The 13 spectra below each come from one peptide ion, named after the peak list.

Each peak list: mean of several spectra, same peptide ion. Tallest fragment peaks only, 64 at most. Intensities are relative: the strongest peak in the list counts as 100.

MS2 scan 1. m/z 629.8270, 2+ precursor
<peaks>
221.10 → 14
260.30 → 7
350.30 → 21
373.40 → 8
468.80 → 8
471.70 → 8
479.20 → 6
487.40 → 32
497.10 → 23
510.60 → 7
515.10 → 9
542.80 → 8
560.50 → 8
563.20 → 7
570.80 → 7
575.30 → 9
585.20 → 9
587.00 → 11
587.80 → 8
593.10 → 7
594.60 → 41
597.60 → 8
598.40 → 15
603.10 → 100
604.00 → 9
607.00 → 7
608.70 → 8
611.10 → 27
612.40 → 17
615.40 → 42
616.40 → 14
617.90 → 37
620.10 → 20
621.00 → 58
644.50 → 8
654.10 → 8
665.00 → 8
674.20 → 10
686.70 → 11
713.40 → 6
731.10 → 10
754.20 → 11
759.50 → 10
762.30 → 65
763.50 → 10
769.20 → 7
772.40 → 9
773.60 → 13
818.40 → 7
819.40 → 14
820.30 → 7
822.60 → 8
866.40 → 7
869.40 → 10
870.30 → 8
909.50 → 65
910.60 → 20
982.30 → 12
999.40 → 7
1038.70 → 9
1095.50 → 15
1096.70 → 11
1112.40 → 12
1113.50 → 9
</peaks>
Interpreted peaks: 260.30 (y2), 373.40 (y3), 487.40 (y4), 615.40 (y5), 762.30 (y6), 909.50 (y7), 1038.70 (y8), 221.10 (b2), 350.30 (b3), 497.10 (b4), 772.40 (b6), 999.40 (b8), 1112.40 (b9), 598.40 (y5-NH3), 479.20 (b4-H2O), 754.20 (b6-H2O), 869.40 (b7-NH3), 982.30 (b8-NH3), 1095.50 (y9 or b9-NH3), 621.00 (parent-H2O^2), 616.40 (y5 13C), 910.60 (y7 13C), 1113.50 (b9 13C)
Best match: YGEFFQNLLK (confidence 99%)
Formula: C61H87N13O16; Protein match: Adenylate cyclase activation protein git1 (git1, Q9P7K5)

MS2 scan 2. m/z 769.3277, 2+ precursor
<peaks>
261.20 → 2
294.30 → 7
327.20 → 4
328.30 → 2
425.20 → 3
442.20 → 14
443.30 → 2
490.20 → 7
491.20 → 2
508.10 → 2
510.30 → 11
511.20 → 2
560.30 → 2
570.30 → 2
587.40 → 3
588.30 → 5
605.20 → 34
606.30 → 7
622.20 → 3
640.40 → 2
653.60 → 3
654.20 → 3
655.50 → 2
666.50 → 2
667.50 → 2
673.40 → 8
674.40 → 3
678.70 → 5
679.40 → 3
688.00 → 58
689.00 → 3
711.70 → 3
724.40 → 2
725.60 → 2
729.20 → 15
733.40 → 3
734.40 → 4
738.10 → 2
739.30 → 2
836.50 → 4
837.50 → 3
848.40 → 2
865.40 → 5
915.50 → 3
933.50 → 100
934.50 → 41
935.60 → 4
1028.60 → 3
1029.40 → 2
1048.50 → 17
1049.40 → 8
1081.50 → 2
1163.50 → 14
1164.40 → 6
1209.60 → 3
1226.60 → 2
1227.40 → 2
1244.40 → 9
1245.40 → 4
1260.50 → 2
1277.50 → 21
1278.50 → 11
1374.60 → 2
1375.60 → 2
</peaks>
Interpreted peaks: 294.30 (y2), 510.30 (y4), 673.40 (y5), 836.50 (y6), 933.50 (y7), 1048.50 (y8), 1163.50 (y9), 1277.50 (y10), 688.00 (y11^2), 261.20 (b2), 490.20 (b4), 605.20 (b5), 865.40 (b7), 1244.40 (b10), 915.50 (y7-H2O), 1260.50 (y10-NH3), 588.30 (b5-NH3), 848.40 (b7-NH3), 1226.60 (b10-H2O), 491.20 (b4 13C), 511.20 (y4 13C), 606.30 (b5 13C), 934.50 (y7 13C), 1049.40 (y8 13C), 1164.40 (y9 13C), 1245.40 (b10 13C), 1278.50 (y10 13C)
Best match: YPNDDPYYSEFK (confidence 99%)
Formula: C72H92N14O24; Protein match: Uncharacterized protein UNK4.17 (SPAC2E11.17, O14082)

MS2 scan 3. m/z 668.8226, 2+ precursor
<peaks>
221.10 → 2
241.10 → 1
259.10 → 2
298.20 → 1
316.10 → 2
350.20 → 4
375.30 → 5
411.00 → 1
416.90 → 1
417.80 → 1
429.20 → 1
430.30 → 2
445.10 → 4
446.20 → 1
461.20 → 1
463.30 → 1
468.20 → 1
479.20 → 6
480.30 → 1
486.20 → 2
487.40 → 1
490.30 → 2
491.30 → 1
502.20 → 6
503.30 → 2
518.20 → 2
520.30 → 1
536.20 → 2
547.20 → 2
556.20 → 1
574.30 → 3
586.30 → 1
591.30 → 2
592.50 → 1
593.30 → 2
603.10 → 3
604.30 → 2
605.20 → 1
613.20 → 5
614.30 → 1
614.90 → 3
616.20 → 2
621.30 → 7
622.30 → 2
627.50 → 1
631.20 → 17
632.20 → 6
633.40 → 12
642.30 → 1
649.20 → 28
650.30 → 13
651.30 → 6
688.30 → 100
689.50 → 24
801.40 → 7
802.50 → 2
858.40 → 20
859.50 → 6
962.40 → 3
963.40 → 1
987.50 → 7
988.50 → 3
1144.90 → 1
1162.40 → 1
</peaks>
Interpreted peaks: 375.30 (y3), 490.30 (y4), 591.30 (y5), 688.30 (y6), 801.40 (y7), 858.40 (y8), 987.50 (y9), 350.20 (b3), 479.20 (b4), 649.20 (b6), 962.40 (b9), 574.30 (y5-NH3), 631.20 (b6-H2O), 621.30 (a6), 480.30 (b4 13C), 632.20 (b6-H2O 13C), 650.30 (b6 13C), 802.50 (y7 13C), 859.50 (y8 13C), 963.40 (b9 13C), 988.50 (y9 13C)
Best match: YGEEGLPTDSIR (confidence 99%)
Formula: C57H89N15O22; Protein match: Glutamate synthase [NADH] (glt1, Q9C102)

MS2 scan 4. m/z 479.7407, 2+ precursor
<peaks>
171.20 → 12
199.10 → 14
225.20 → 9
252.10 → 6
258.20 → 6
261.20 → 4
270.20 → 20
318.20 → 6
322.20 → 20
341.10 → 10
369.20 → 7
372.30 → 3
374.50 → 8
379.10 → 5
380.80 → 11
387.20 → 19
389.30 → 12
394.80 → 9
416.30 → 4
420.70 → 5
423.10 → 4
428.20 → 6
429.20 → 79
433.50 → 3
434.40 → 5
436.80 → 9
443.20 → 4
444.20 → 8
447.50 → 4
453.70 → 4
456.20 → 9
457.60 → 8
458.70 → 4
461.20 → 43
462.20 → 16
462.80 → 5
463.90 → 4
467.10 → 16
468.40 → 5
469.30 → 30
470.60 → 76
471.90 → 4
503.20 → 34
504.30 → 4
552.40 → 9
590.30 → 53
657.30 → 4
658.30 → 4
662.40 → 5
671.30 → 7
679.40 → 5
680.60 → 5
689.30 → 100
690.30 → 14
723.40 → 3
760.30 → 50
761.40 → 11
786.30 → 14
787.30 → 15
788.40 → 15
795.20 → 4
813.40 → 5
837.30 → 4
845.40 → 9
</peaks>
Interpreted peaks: 261.20 (y2), 318.20 (y3), 389.30 (y4), 503.20 (y5), 689.30 (y6), 760.30 (y7), 380.80 (y7^2), 429.20 (y8^2), 199.10 (b2), 270.20 (b3), 456.20 (b4), 671.30 (y6-H2O), 171.20 (a2), 428.20 (a4), 470.60 (parent-H2O^2), 504.30 (y5 13C), 690.30 (y6 13C), 761.40 (y7 13C)
Best match: TPAWNAGNK (confidence 99%)
Formula: C42H63N13O13; Protein match: Transcription elongation factor spt5 (spt5, O13936)

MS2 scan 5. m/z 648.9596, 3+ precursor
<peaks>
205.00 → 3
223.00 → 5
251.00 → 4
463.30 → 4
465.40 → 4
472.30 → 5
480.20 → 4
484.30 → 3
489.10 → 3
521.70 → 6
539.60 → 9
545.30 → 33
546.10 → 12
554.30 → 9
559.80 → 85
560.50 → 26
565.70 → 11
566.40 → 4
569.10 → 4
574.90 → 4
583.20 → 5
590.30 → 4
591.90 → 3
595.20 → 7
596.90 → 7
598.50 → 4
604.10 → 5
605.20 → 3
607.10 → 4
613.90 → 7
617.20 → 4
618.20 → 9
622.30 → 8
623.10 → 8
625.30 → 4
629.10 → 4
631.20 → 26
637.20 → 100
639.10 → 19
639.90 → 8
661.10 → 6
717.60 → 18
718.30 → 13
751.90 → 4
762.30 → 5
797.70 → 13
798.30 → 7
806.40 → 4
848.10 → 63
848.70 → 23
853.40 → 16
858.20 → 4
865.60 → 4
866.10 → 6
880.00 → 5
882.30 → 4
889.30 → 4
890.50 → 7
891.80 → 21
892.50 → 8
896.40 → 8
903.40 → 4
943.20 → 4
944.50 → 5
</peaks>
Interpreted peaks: 484.30 (y4), 472.30 (y8^2), 717.60 (y12^2), 797.70 (y13^2), 848.10 (y14^2), 565.70 (y14^3), 891.80 (y15^2), 251.00 (b2), 625.30 (b5), 903.40 (b7), 559.80 (y14-H2O^3)
Best match: YSTC[+57.0215]IYDVTDENSHLK (confidence 99%)
Formula: C83H125N21O31S; Protein match: THO complex subunit 2 (tho2, Q09779)

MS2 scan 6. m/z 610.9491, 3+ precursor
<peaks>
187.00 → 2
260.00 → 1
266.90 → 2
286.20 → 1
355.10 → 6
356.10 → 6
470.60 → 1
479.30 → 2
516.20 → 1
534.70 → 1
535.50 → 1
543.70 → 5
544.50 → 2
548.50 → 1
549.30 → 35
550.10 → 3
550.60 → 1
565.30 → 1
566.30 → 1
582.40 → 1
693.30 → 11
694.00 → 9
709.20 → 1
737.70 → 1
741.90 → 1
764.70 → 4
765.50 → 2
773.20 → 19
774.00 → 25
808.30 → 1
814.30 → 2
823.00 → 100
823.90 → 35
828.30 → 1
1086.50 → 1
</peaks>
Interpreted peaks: 1086.50 (y9), 543.70 (y9^2), 693.30 (y11^2), 773.20 (y12^2), 823.00 (y13^2), 549.30 (y13^3), 187.00 (b2)
Best match: SVVC[+57.0215]WIEEHNDDLSK (confidence 90%)
Formula: C78H119N21O28S; Protein match: Acetyl-CoA carboxylase (cut6, P78820)

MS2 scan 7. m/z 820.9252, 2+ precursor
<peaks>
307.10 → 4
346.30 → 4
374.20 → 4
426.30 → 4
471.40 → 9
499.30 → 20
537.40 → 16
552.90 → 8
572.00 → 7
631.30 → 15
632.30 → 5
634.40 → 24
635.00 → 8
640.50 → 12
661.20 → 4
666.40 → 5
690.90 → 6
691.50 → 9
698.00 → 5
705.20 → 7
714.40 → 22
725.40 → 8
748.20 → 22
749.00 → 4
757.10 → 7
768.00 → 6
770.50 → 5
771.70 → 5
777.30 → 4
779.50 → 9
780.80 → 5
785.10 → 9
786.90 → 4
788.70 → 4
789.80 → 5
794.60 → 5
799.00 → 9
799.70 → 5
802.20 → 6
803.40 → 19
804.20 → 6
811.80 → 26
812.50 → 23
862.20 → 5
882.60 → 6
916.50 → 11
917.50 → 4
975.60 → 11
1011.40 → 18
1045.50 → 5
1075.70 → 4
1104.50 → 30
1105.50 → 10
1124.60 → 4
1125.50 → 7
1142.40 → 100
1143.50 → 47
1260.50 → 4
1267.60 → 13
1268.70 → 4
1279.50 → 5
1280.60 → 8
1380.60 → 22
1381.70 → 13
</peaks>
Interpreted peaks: 374.20 (y3), 537.40 (y4), 666.40 (y5), 779.50 (y6), 916.50 (y7), 1045.50 (y8), 1142.40 (y9), 572.00 (y9^2), 640.50 (y10^2), 770.50 (y12^2), 499.30 (b4), 725.40 (b6), 975.60 (b8), 1104.50 (b9), 552.90 (b9^2), 1267.60 (b10), 634.40 (b10^2), 1380.60 (b11), 748.20 (b12^2), 1124.60 (y9-H2O), 1125.50 (y9-NH3), 631.30 (y10-H2O^2), 471.40 (a4), 811.80 (parent-H2O^2), 917.50 (y7 13C), 1105.50 (b9 13C), 1143.50 (y9 13C), 1268.70 (b10 13C), 1381.70 (b11 13C)
Best match: TLFHPEHLEYINK (confidence 99%)
Formula: C77H113N19O21; Protein match: Probable phosphoadenosine phosphosulfate reductase (met16, Q10270)

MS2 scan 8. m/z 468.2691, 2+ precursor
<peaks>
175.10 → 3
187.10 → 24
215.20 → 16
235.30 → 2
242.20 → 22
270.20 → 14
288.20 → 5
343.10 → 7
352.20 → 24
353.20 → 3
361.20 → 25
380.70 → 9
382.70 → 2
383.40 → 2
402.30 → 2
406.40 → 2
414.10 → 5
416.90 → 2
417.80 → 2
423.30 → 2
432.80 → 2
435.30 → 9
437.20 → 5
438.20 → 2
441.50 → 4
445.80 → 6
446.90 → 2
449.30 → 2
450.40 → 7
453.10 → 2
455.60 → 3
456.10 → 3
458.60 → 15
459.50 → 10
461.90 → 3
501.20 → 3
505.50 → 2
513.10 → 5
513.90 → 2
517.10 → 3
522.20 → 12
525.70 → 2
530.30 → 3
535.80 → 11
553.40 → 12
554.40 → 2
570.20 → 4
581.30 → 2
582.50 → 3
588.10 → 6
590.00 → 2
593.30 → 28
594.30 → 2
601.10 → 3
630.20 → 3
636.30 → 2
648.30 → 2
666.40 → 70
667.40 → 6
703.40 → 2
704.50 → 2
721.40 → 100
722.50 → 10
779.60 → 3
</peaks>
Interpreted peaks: 175.10 (y1), 288.20 (y2), 435.30 (y3), 522.20 (y4), 593.30 (y5), 721.40 (y6), 361.20 (y6^2), 215.20 (b2), 343.10 (b3), 414.10 (b4), 501.20 (b5), 648.30 (b6), 270.20 (y2-H2O), 703.40 (y6-H2O), 352.20 (y6-H2O^2), 630.20 (b6-H2O), 187.10 (a2), 594.30 (y5 13C), 722.50 (y6 13C)
Best match: TIQASFLR (confidence 99%)
Formula: C42H70N12O12; Protein match: CENP-B homolog protein 1 (cbh1, O14423)

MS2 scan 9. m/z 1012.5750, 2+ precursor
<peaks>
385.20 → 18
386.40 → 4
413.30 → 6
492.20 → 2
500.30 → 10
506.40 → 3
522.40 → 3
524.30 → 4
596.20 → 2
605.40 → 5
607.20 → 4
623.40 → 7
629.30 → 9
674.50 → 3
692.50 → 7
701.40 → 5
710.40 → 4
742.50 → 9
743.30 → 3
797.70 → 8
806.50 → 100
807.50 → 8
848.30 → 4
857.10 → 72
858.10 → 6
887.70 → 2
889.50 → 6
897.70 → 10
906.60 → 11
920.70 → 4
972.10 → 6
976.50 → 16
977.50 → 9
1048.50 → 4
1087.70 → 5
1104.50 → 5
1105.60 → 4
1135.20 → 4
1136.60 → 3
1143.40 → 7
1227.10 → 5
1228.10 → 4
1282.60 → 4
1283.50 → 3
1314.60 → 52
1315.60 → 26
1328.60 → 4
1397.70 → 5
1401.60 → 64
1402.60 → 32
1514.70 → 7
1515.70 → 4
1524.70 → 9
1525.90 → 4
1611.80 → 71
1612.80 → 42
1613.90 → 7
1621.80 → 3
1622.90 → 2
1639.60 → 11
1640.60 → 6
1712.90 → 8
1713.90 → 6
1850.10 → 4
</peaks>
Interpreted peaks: 385.20 (y3), 500.30 (y4), 629.30 (y5), 742.50 (y6), 889.50 (y7), 976.50 (y8), 1104.50 (y9), 1314.60 (y11), 1401.60 (y12), 701.40 (y12^2), 1514.70 (y13), 1611.80 (y14), 806.50 (y14^2), 1712.90 (y15), 857.10 (y15^2), 906.60 (y16^2), 413.30 (b4), 623.40 (b6), 710.40 (b7), 807.50 (b8), 1048.50 (b10), 1282.60 (b12), 1524.70 (b14), 1850.10 (b17), 897.70 (y16-H2O^2), 492.20 (b5-H2O), 605.40 (b6-H2O), 1621.80 (b15-H2O), 386.40 (y3 13C), 977.50 (y8 13C), 1105.60 (y9 13C), 1283.50 (b12 13C), 1315.60 (y11 13C), 1402.60 (y12 13C), 1515.70 (y13 13C), 1612.80 (y14 13C), 1713.90 (y15 13C)
Best match: VLVTPISPLQSFLEDPLR (confidence 99%)
Formula: C94H154N22O27; Protein match: tRNA nucleotidyltransferase cca2 (cca2, Q9Y7U9)

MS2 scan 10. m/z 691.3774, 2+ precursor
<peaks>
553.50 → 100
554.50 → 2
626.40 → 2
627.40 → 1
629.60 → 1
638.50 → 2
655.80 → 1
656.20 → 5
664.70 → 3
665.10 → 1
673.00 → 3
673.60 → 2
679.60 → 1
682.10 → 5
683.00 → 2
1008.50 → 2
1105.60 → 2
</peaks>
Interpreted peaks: 1105.60 (y11), 553.50 (y11^2)
Best match: YLPPGVEPGTPVR (confidence 90%)
Formula: C64H100N16O18; Protein match: DNA replication licensing factor mcm3 (mcm3, P30666)

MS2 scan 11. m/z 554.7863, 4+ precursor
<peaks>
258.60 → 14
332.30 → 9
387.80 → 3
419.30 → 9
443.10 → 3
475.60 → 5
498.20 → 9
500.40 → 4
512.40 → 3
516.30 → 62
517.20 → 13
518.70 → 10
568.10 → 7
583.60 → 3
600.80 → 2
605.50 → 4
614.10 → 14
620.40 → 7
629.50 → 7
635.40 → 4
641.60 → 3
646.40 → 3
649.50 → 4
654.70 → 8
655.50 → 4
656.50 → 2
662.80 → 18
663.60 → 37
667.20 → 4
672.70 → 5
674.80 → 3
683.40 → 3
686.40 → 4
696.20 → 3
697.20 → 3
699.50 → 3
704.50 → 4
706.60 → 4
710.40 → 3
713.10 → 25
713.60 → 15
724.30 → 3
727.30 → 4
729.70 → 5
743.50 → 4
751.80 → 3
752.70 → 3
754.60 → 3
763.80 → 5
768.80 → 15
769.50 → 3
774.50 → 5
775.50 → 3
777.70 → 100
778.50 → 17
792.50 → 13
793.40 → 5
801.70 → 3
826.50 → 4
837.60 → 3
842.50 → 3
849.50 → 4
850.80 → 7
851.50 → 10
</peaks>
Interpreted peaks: 332.30 (y3), 419.30 (y4), 516.30 (y5), 792.50 (y7), 500.40 (b4), 629.50 (b5), 743.50 (b6), 614.10 (b10^2), 663.60 (b11^2), 713.10 (b12^2), 777.70 (b13^2), 646.40 (y6-NH3), 774.50 (y7-H2O), 654.70 (b11-H2O^2), 517.20 (y5 13C), 793.40 (y7 13C)
Best match: VTLWENKPEEVVEFPSQGK (confidence 99%)
Formula: C101H154N24O32; Protein match: Peroxisomal membrane associated protein 20 (pmp20, O14313)

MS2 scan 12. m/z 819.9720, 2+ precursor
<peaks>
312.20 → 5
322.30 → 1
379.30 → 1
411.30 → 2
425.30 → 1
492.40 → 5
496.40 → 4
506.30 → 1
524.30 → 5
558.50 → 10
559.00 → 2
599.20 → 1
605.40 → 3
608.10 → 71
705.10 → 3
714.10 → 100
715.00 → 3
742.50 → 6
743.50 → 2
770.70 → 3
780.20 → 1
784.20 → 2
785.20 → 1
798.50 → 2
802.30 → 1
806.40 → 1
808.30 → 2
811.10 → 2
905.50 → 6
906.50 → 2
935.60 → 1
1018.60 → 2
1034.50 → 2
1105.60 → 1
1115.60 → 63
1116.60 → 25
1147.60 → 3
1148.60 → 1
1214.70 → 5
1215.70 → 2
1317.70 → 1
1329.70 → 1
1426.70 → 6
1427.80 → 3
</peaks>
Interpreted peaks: 492.40 (y4), 605.40 (y5), 742.50 (y6), 905.50 (y7), 1018.60 (y8), 1115.60 (y9), 558.50 (y9^2), 1214.70 (y10), 608.10 (y10^2), 1426.70 (y12), 714.10 (y12^2), 770.70 (y13^2), 524.30 (b5), 1147.60 (b10), 506.30 (b5-H2O), 496.40 (a5), 811.10 (parent-H2O^2), 743.50 (y6 13C), 906.50 (y7 13C), 1116.60 (y9 13C), 1148.60 (b10 13C), 1215.70 (y10 13C), 1427.80 (y12 13C)
Best match: VLPDVPIYHIGIFR (confidence 99%)
Formula: C80H123N19O18; Protein match: Putative uracil phosphoribosyltransferase urg2 (urg2, Q9US43)

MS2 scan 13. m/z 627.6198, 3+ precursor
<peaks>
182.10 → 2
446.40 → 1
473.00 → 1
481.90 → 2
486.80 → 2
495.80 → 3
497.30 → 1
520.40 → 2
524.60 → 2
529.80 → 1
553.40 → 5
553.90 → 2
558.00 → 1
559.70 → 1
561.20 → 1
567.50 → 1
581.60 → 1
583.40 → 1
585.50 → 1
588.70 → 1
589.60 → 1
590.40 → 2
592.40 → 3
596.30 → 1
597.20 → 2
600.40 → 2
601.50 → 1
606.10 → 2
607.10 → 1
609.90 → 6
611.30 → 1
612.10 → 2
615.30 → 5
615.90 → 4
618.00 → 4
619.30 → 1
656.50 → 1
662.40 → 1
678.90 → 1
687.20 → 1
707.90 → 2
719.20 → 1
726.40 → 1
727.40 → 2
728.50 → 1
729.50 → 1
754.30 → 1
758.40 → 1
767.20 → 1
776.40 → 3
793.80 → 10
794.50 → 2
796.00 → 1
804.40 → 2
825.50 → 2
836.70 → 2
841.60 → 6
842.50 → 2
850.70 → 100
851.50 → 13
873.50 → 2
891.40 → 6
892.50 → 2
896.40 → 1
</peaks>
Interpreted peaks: 776.40 (y7), 553.40 (b10^2), 850.70 (b16^2), 841.60 (b16-H2O^2), 793.80 (b15^2 or y15-H2O^2)
Best match: YLHSVGFSVDGGHDDLY (confidence 99%)
Formula: C85H117N21O28; Protein match: LSM1-LSM7 complex subunit lsm1 (lsm1, P87173)

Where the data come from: The sample material stems from Schizosaccharomyces pombe. MS/MS fragmentation: CID. Fragments were measured at unit resolution, so match them within 0.5 m/z.